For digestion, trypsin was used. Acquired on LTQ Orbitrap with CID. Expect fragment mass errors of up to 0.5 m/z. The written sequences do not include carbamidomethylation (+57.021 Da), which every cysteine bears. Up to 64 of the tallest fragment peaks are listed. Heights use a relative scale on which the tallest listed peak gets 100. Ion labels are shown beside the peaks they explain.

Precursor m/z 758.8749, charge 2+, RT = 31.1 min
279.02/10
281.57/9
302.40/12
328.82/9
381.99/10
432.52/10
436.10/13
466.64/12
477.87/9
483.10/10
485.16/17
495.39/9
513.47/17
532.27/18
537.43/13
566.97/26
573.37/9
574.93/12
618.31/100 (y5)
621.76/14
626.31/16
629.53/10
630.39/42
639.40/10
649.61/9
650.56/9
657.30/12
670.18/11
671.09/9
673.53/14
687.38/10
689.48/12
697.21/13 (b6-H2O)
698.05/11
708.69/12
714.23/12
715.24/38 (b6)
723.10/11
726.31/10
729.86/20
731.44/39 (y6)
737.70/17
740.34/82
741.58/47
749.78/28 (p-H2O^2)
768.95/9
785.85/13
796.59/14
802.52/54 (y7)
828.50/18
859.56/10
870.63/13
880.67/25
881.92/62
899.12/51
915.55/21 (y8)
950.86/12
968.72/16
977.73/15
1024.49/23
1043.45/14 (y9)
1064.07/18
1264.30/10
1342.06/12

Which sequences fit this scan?
ETNEQIAIWEGAR 99%